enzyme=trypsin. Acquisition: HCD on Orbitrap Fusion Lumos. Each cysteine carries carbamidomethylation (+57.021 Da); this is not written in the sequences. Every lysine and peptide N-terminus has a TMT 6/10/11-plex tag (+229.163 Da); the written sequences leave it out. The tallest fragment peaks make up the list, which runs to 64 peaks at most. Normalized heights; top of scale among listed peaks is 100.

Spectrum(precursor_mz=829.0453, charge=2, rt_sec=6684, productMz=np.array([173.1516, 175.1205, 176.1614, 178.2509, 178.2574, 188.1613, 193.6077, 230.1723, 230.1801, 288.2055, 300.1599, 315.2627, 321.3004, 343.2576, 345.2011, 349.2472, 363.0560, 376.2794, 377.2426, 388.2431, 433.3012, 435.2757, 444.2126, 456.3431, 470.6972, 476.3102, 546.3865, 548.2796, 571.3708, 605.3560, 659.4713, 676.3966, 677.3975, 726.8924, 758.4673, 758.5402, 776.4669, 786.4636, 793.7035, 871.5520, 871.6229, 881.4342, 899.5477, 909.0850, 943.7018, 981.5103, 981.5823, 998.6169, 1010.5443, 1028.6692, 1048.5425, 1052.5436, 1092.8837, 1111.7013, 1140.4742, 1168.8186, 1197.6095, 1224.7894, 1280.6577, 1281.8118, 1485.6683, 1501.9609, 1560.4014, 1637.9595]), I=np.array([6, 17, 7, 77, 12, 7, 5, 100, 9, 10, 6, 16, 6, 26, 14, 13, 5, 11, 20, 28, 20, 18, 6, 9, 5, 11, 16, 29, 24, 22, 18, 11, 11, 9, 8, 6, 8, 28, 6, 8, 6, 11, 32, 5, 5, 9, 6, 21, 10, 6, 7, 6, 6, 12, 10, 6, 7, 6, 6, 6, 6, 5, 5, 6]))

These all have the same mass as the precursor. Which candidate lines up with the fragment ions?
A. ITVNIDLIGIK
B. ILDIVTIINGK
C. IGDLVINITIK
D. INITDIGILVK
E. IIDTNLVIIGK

E fits best.

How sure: 0.99
Marked peaks: tag ion 230.1723; a1 315.2627; b1 343.2576; y1 376.2794; y2 433.3012; int IDTN 444.2126; b2 456.3431; y3 546.3865; b3 571.3708; y4 659.4713; a5 758.4673; y5 758.5402; b5 786.4636; a6 871.5520; y6 871.6229; b6 899.5477; b7-NH3 981.5823; b7 998.6169; b8 1111.7013; b9 1224.7894; b10 1281.8118